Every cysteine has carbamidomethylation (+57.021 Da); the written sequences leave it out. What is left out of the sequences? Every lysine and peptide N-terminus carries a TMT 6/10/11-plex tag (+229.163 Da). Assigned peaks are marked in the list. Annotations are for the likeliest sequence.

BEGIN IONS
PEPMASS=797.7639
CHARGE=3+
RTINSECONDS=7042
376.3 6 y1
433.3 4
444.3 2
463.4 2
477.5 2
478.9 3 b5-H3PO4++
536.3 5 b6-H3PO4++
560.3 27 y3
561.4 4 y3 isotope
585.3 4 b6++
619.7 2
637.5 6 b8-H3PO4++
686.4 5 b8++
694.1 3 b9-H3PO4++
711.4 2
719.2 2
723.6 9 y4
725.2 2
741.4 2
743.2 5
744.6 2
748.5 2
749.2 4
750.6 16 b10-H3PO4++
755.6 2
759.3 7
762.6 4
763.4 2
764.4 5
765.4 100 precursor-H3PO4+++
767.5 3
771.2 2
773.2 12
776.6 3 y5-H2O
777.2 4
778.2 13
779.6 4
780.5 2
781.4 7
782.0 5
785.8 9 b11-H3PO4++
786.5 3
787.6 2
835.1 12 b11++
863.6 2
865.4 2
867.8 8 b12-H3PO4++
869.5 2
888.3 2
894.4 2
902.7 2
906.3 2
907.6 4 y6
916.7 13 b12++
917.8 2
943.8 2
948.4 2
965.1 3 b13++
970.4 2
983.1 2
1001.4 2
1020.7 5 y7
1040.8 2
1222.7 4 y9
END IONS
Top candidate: NVSKS[Phospho]DSDLIAYPSK, more likely than not; or NVS[Phospho]KSDSDLIAYPSK, less likely
Positional isomers that this scan does not fully resolve.
Protein: Ankyrin repeat and sterile alpha motif domain-containing protein 1B (Anks1b, Q8BIZ1); Protein positions: 734-748; Species: Mus musculus; Neutral mass: 2390.270 Da

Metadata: Taxon: Mus musculus. The study asks how striatal RasGRP1 contributes to L-DOPA-induced dyskinesia in a 6-hydroxydopamine lesioned mouse model of Parkinson disease. Striatum from wild type and RasGRP1 knockout mice treated with L-DOPA was analysed by TMT-labelled phosphoproteomics, with both genotypes multiplexed in each plex. Digested with trypsin. The mass spectrometer used was Orbitrap Fusion, with CID as the fragmentation method. Fragment masses are of low resolution, good to about 0.5 m/z.